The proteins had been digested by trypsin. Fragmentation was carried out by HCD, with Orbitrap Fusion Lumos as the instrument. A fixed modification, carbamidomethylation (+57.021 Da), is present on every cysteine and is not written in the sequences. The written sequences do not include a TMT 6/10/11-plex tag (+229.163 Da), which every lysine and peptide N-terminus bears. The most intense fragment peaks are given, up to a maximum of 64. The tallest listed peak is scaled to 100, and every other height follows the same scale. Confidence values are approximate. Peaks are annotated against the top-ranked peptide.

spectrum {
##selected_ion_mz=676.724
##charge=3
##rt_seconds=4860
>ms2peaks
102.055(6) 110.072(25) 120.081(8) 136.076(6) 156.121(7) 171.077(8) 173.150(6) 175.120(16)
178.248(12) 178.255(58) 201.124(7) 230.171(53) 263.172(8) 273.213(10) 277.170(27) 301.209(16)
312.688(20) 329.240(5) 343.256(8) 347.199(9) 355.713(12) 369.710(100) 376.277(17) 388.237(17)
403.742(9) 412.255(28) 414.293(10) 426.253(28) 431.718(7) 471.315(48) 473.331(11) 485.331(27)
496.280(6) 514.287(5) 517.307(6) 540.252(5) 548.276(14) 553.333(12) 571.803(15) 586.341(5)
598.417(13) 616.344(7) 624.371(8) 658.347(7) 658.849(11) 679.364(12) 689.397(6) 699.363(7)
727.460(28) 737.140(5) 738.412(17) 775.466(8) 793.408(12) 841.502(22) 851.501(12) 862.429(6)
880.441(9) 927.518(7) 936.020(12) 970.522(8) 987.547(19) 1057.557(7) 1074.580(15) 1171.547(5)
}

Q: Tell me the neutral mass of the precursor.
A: 2027.150 Da, from (m/z − 1.00728) × 3.

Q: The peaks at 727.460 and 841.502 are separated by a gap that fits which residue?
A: Difference 114.042, in line with asparagine (N) (residue mass 114.043).

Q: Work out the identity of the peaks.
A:
102.055 immonium E
175.120 y1
230.171 intact tag
273.213 a1
301.209 b1
388.237 y4^2
414.293 b2
485.331 b3
598.417 b4
727.460 b5
775.466 y4
841.502 b6
970.522 y6-NH3
987.547 y6
1057.557 y7-NH3
1074.580 y7

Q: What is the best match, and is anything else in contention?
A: ALALENISPDNKER
How sure: almost certain

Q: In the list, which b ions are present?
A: b1, b2, b3, b4, b5 and b6.